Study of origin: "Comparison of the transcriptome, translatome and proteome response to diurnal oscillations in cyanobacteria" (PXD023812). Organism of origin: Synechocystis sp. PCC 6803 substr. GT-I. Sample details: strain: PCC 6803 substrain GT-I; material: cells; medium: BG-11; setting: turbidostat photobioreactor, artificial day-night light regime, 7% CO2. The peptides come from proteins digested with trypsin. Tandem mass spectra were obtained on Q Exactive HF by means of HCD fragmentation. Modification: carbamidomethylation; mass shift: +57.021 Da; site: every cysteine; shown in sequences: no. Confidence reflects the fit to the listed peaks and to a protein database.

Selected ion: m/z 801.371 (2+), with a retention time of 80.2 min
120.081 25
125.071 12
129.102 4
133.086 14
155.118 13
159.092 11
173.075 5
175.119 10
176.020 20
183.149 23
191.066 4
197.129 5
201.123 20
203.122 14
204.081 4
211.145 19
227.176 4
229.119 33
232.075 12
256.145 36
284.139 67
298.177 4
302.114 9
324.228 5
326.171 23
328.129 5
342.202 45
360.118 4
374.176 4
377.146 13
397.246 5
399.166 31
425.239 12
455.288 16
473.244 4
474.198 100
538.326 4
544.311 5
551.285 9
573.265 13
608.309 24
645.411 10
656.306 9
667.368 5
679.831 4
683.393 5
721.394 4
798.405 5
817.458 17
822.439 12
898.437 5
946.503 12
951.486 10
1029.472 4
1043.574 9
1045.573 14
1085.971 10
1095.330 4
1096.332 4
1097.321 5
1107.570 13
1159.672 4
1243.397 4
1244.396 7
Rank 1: ACPLDVLEMVPWDG
Est. probability: 99%
Modified residues: only the fixed ones | Elemental formula: C71H108N16O22S2 | Matched intensity: 35% | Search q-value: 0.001 | Taxon: Synechocystis sp. | Precursor neutral mass: 1600.727 Da | Peptide ends: one end was not made by the enzyme | Stretches of unproven order: A1-C2, P3-V6, L7-E8, D13-G14
Peak annotations:
* 159.092 = imm W
* 191.066 = y2
* 204.081 = a2
* 232.075 = b2
* 326.171 = internal PLD
* 342.202 = internal VLE
* 374.176 = internal LEM
* 377.146 = y3
* 399.166 = internal PWD
* 425.239 = internal PLDV
* 473.244 = internal VLEM
* 474.198 = y4
* 538.326 = internal PLDVL
* 573.265 = y5
* 656.306 = b6
* 667.368 = internal PLDVLE
* 898.437 = b8
* 1029.472 = b9